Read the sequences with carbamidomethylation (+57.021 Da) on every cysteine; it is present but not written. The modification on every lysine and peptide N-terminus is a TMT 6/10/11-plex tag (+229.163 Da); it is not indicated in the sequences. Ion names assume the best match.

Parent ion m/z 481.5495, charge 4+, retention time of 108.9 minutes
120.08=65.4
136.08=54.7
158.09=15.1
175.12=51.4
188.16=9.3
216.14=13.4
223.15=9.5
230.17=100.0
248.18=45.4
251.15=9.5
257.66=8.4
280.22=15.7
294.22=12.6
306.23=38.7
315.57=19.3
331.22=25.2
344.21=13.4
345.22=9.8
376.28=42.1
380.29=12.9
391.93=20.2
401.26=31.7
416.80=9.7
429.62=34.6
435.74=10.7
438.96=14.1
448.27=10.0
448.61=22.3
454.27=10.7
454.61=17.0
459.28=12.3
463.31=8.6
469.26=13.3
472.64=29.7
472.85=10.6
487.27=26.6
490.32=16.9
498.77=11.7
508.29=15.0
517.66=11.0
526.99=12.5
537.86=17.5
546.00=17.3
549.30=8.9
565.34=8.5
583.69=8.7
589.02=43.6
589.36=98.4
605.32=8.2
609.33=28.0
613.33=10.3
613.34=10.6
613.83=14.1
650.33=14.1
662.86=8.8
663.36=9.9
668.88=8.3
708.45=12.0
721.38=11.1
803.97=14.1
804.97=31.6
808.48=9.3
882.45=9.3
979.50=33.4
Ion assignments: immonium Y (136.08), y1-NH3 (158.09), y1 (175.12), tag ion (230.17), b1++ (294.22), b2+++ (315.57), y3 (345.22), b4+++ (401.26), b5+++ (438.96), b6+++ (472.64), b2++ (472.85), y4 (508.29), b7+++ (526.99), b8+++ (546.00), b9+++ (583.69), y5 (609.33), y9++ (668.88), b6++ (708.45), y7 (882.45), y8 (979.50)
First choice: KKPCITYGLR
Probability correct: 99%
Modifications: only the fixed ones | Chemical formula: C79[13C]12H154N19[15N]3O20S | Monoisotopic mass: 1922.1744 Da | Protein: Cytosolic non-specific dipeptidase (CNDP2, Q96KP4) | Protein positions: 202-211 | Species: Homo sapiens

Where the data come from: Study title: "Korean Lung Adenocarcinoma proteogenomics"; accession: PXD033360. The biological source of the sample is Homo sapiens. Digestion was done with trypsin. The fragmentation method was HCD, and the measurements were made on Q Exactive.